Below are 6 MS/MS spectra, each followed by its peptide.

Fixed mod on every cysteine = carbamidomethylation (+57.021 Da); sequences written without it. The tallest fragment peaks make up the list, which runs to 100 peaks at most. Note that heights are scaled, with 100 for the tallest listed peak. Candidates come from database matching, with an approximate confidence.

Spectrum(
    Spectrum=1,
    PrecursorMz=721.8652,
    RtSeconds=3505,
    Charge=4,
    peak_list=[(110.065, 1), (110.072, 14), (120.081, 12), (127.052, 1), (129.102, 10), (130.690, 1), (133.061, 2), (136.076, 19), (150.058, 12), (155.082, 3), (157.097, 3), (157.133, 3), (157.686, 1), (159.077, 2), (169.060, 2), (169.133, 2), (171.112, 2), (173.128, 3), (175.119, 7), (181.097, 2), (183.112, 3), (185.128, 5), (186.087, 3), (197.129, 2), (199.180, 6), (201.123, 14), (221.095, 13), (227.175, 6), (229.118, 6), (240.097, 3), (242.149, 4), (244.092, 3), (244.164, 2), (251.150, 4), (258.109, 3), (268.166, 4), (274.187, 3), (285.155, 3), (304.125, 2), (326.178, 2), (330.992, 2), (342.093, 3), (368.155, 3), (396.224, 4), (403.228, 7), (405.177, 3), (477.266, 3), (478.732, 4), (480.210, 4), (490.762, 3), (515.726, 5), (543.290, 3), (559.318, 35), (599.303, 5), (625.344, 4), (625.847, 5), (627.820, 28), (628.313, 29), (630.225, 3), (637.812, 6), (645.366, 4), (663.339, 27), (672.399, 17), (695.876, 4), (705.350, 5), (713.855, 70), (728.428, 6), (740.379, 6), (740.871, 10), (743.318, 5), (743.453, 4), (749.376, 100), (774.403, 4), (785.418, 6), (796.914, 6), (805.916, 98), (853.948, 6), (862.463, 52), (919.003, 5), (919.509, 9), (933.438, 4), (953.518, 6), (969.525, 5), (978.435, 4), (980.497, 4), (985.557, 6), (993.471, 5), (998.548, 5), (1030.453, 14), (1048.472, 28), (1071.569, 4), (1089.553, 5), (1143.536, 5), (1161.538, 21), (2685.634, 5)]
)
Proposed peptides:
1. LDEQQEFSAIILATAGLQRMGWHNR, 0.99
Formula: C126H198N38O38S
Explained intensity: 65%
Order taken from the database: L1-D2, E3-E6, F7-A9, L17-Q18, R19-N24
Peak identities:
| m/z | ion |
|---|---|
| 175.119 | y1 |
| 478.732 | y7++ |
| 599.303 | y9++ |
| 627.820 | y10++ |
| 663.339 | y11++ |
| 713.855 | y12++ |
| 749.376 | y13++ |
| 805.916 | y14++ |
| 862.463 | y15++ |
| 919.003 | y16++ |
| 1071.569 | y19++ |
| 229.118 | b2 |
| 743.318 | b6 |
| 1048.472 | b9 |
| 1161.538 | b10 |
| 705.350 | y12-NH3++ |
| 740.379 | y13-H2O++ |
| 740.871 | y13-NH3++ |
| 796.914 | y14-H2O++ |
| 853.948 | y15-NH3++ |
| 1030.453 | b9-H2O |
| 1143.536 | b10-H2O |
| 201.123 | a2 |
| 157.133 | internal AI-CO |
| 159.077 | internal SA |
| 171.112 | internal GL |
| 185.128 | internal AI |
| 199.180 | internal II-CO |
| 227.175 | internal II |
| 240.097 | internal EQ-H2O |
| 242.149 | internal LQ |
| 258.109 | internal EQ |
| 405.177 | internal QEF |
| 110.072 | immonium H |
| 120.081 | immonium F |
| 919.509 | y16++ 13C |

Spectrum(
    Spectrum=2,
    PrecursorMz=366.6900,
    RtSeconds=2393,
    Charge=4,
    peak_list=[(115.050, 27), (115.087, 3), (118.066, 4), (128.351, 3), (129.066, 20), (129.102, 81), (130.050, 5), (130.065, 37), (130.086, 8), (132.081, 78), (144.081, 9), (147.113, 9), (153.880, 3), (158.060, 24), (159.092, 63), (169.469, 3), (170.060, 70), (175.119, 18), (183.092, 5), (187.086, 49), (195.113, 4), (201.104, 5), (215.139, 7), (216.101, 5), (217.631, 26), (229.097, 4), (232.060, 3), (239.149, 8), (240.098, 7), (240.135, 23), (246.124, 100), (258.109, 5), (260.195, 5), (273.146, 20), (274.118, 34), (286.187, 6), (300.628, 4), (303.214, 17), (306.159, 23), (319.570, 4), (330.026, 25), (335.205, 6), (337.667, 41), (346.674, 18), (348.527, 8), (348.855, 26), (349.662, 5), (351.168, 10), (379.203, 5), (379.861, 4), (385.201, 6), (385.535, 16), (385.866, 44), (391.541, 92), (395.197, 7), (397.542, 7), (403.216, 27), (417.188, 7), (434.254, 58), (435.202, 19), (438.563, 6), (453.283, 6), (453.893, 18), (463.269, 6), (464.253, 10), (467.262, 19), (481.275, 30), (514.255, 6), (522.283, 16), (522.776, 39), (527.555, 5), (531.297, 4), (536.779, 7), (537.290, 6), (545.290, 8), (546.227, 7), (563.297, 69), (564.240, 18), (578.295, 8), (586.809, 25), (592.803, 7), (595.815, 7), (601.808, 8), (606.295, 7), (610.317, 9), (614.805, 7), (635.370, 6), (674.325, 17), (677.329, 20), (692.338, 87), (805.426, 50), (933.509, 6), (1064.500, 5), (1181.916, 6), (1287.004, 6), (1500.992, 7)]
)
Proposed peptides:
1. SWEQKLEEMRK, 0.99
Formula: C63H102N18O20S
Explained intensity: 48%
Order taken from the database: S1-W2
Peak identities:
| m/z | ion |
|---|---|
| 147.113 | y1 |
| 303.214 | y2 |
| 434.254 | y3 |
| 217.631 | y3++ |
| 563.297 | y4 |
| 692.338 | y5 |
| 346.674 | y5++ |
| 805.426 | y6 |
| 403.216 | y6++ |
| 933.509 | y7 |
| 467.262 | y7++ |
| 531.297 | y8++ |
| 595.815 | y9++ |
| 397.542 | y9+++ |
| 274.118 | b2 |
| 129.102 | y1-H2O |
| 130.086 | y1-NH3 |
| 286.187 | y2-NH3 |
| 545.290 | y4-H2O |
| 273.146 | y4-H2O++ |
| 674.325 | y5-H2O |
| 337.667 | y5-H2O++ |
| 522.283 | y8-H2O++ |
| 522.776 | y8-NH3++ |
| 586.809 | y9-H2O++ |
| 246.124 | a2 |
| 240.098 | internal EQ-H2O |
| 258.109 | internal EQ |
| 417.188 | internal EMR |
| 159.092 | immonium W |

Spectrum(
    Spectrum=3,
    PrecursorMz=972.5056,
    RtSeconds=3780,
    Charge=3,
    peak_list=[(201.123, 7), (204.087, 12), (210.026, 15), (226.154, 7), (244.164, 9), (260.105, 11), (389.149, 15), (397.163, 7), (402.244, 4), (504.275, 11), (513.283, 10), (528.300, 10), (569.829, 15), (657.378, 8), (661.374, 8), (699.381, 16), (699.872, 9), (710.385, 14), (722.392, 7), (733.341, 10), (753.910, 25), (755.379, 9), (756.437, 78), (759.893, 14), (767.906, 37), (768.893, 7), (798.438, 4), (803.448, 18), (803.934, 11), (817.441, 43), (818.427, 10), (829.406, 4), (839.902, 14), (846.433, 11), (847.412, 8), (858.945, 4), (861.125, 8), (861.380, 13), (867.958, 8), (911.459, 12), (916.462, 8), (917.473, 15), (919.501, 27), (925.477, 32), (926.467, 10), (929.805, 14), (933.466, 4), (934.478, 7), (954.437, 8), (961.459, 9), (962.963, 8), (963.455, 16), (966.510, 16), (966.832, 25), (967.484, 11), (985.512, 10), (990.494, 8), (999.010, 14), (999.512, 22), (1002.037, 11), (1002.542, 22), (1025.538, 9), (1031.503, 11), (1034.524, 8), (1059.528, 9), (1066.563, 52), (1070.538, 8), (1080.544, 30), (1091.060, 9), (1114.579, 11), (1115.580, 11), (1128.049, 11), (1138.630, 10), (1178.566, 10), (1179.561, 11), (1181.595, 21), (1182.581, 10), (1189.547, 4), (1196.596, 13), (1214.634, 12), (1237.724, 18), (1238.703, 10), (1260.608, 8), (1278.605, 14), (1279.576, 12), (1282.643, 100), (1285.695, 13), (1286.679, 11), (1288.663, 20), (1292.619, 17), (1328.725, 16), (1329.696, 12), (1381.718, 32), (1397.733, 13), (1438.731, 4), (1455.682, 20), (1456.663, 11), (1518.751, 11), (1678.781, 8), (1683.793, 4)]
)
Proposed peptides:
1. KGPLQHHNLLVCHVTDFYPGSIQVR, 0.99
Formula: C131H203N39O35S
Explained intensity: 54%
Order taken from the database: G2-L4, N8-L9, P19-I22, Q23-R25
Peak identities:
| m/z | ion |
|---|---|
| 402.244 | y3 |
| 756.437 | y7 |
| 919.501 | y8 |
| 1066.563 | y9 |
| 1181.595 | y10 |
| 1282.643 | y11 |
| 1381.718 | y12 |
| 1518.751 | y13 |
| 759.893 | y13++ |
| 1678.781 | y14 |
| 839.902 | y14++ |
| 1059.528 | y18++ |
| 1196.596 | y20++ |
| 1260.608 | y21++ |
| 929.805 | y24+++ |
| 661.374 | b6 |
| 798.438 | b7 |
| 513.283 | b9++ |
| 1138.630 | b10 |
| 569.829 | b10++ |
| 1237.724 | b11 |
| 1397.733 | b12 |
| 699.381 | b12++ |
| 767.906 | b13++ |
| 817.441 | b14++ |
| 867.958 | b15++ |
| 925.477 | b16++ |
| 999.010 | b17++ |
| 1080.544 | b18++ |
| 504.275 | b9-H2O++ |
| 858.945 | b15-H2O++ |
| 916.462 | b16-H2O++ |
| 990.494 | b17-NH3++ |
| 966.510 | precursor-H2O+++ |
| 966.832 | precursor-NH3+++ |
| 201.123 | internal VT |
| 260.105 | internal VC |
| 397.163 | internal VCH |
| 999.512 | b17++ 13C |

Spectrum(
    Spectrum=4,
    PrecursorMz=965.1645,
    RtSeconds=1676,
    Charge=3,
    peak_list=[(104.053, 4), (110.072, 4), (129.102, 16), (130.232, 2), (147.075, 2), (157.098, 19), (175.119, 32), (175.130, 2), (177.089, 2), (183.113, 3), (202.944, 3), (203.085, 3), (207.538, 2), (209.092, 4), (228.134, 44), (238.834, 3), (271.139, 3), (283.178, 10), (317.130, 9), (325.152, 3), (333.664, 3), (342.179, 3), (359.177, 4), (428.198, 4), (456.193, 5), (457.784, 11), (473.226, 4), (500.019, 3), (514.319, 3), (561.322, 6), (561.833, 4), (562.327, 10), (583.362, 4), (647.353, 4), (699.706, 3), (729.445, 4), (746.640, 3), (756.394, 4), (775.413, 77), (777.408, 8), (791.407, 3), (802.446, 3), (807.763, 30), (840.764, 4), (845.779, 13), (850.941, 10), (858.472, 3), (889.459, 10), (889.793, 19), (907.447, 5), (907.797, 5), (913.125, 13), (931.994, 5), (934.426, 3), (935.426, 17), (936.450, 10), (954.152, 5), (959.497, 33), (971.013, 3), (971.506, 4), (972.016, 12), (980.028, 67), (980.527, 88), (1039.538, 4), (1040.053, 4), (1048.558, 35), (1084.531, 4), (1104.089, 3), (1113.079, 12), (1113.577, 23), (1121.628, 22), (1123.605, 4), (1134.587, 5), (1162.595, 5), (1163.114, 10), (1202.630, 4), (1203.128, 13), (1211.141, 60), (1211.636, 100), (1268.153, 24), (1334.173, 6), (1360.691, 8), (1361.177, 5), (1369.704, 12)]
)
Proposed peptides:
1. GVAMNPVEHPFGGGNHQHIGKPSTIRR, 0.90
Formula: C125H197N43O35S
Explained intensity: 66%
Order taken from the database: G1-V2, P10-H18, G20-K21, P22-R26
Peak identities:
| m/z | ion |
|---|---|
| 175.119 | y1 |
| 729.445 | y6 |
| 457.784 | y8++ |
| 514.319 | y9++ |
| 980.028 | y18++ |
| 1048.558 | y19++ |
| 1113.079 | y20++ |
| 1162.595 | y21++ |
| 1211.141 | y22++ |
| 1268.153 | y23++ |
| 889.459 | y24+++ |
| 157.098 | b2 |
| 228.134 | b3 |
| 359.177 | b4 |
| 473.226 | b5 |
| 935.426 | b9 |
| 971.013 | y18-H2O++ |
| 971.506 | y18-NH3++ |
| 1039.538 | y19-H2O++ |
| 1040.053 | y19-NH3++ |
| 1104.089 | y20-H2O++ |
| 1202.630 | y22-NH3++ |
| 1360.691 | y25-NH3++ |
| 456.193 | b5-NH3 |
| 129.102 | a2 |
| 907.447 | a9 |
| 959.497 | precursor-NH3+++ |
| 203.085 | internal AM |
| 283.178 | internal GKP |
| 317.130 | internal AMN |
| 104.053 | immonium M |
| 110.072 | immonium H |
| 889.793 | y24+++ 13C |
| 980.527 | y18++ 13C |
| 1113.577 | y20++ 13C |
| 1211.636 | y22++ 13C |

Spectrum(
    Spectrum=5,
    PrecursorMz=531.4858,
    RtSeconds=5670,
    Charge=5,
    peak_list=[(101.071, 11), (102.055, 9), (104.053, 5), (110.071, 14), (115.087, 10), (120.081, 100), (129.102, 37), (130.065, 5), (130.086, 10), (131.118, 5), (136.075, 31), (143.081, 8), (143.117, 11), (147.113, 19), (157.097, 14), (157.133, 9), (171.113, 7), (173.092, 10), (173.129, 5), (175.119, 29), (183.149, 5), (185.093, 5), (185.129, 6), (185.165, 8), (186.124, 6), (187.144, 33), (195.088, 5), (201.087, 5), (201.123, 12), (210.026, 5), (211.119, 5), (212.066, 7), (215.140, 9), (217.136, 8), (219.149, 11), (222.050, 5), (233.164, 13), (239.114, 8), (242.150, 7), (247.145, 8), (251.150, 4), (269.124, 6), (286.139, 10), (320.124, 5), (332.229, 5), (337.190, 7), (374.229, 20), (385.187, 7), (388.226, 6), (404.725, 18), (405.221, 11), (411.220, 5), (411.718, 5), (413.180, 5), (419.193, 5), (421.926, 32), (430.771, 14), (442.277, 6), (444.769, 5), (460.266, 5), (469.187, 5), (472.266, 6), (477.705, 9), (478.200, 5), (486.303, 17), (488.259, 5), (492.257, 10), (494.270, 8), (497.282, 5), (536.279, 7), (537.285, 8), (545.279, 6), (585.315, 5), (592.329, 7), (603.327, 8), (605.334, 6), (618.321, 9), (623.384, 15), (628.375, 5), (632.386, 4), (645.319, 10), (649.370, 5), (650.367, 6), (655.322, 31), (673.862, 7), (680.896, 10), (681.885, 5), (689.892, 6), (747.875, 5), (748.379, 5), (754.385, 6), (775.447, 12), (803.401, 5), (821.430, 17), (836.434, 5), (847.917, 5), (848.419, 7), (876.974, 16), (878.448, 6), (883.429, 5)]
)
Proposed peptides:
1. KRTELFIAAEGIHTGQFVYCGKK, 0.99
Formula: C120H189N33O33S
Explained intensity: 36%
Order taken from the database: K1-L5, A9-E10, G11-Q16, G21-K22
Peak identities:
| m/z | ion |
|---|---|
| 147.113 | y1 |
| 332.229 | y3 |
| 492.257 | y4 |
| 655.322 | y5 |
| 754.385 | y6 |
| 747.875 | y13++ |
| 847.917 | y15++ |
| 883.429 | y16++ |
| 628.375 | b5 |
| 775.447 | b6 |
| 388.226 | b6++ |
| 444.769 | b7++ |
| 876.974 | b16++ |
| 836.434 | b22+++ |
| 129.102 | y1-H2O |
| 130.086 | y1-NH3 |
| 803.401 | y14-H2O++ |
| 497.282 | b4-H2O |
| 101.071 | immonium Q |
| 102.055 | immonium E |
| 110.071 | immonium H |
| 120.081 | immonium F |
| 136.075 | immonium Y |
| 748.379 | y13++ 13C |
| 848.419 | y15++ 13C |

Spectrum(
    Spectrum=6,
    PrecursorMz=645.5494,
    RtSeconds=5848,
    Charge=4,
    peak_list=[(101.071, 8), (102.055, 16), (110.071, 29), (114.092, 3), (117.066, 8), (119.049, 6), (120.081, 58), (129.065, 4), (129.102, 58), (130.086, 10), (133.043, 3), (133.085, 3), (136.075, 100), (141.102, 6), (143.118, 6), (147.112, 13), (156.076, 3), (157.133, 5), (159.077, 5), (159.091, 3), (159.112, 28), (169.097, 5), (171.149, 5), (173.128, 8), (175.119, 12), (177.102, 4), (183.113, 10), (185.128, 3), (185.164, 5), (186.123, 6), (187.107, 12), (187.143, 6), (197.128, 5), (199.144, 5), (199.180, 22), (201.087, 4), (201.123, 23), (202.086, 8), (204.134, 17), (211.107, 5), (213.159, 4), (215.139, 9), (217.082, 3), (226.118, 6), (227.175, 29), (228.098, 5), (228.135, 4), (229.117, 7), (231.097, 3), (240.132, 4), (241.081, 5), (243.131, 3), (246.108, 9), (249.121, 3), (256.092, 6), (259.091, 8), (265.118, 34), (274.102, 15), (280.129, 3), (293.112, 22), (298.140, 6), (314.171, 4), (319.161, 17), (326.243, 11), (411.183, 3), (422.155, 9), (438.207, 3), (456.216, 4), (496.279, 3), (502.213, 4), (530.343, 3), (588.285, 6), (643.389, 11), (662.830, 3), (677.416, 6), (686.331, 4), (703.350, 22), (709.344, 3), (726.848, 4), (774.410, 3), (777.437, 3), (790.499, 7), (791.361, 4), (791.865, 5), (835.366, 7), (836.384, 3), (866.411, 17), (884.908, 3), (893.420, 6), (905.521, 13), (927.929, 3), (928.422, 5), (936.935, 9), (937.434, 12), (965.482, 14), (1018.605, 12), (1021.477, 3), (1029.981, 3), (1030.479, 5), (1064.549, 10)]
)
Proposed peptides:
1. YEEVSVSGFEEFHRAVEQHN[+0.9840]GK, 0.99
Formula: C113H163N31O39
Explained intensity: 47%
Order taken from the database: Y1-E2, S5-V6, G8-E10, E11-Q18
Peak identities:
| m/z | ion |
|---|---|
| 147.112 | y1 |
| 204.134 | y2 |
| 319.161 | y3 |
| 456.216 | y4 |
| 726.848 | y12++ |
| 893.420 | y15++ |
| 936.935 | y16++ |
| 1029.981 | y18++ |
| 293.112 | b2 |
| 422.155 | b3 |
| 129.102 | y1-H2O |
| 130.086 | y1-NH3 |
| 186.123 | y2-H2O |
| 187.107 | y2-NH3 |
| 438.207 | y4-H2O |
| 884.908 | y15-NH3++ |
| 927.929 | y16-H2O++ |
| 928.422 | y16-NH3++ |
| 1021.477 | y18-NH3++ |
| 265.118 | a2 |
| 101.071 | immonium Q |
| 102.055 | immonium E |
| 110.071 | immonium H |
| 120.081 | immonium F |
| 136.075 | immonium Y |
| 937.434 | y16++ 13C |
| 1030.479 | y18++ 13C |

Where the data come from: Sampled organism(s): Homo sapiens. Cleavage enzyme: trypsin. Fragmentation mode: HCD.